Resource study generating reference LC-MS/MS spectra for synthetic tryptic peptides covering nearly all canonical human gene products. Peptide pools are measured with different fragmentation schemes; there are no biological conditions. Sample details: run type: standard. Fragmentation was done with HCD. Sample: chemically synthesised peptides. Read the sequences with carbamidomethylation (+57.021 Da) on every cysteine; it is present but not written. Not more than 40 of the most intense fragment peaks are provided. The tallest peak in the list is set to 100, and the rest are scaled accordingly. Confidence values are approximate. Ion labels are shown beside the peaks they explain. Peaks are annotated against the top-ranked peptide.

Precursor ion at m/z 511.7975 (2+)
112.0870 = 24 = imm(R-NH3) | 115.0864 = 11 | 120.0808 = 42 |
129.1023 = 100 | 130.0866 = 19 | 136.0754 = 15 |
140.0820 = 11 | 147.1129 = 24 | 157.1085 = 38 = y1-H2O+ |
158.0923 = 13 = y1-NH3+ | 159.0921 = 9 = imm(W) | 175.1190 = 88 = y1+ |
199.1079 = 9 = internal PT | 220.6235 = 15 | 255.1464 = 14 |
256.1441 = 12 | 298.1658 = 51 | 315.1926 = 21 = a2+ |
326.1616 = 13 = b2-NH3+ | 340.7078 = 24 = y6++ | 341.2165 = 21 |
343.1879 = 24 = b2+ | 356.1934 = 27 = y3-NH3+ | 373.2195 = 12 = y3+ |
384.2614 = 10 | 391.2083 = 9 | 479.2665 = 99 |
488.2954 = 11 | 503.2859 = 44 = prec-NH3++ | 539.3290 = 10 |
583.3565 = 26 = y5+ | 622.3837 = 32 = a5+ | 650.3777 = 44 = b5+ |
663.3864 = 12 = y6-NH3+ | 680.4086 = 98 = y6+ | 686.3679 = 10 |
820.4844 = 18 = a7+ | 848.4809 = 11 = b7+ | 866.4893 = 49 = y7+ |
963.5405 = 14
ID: RWPPLPTR (99%)
Formula: C48H75N15O10; Theoretical neutral mass: 1021.5821 Da; Mass error: -1.6 ppm; Intensity explained: 56%; Precursor neutral mass: 1021.580 Da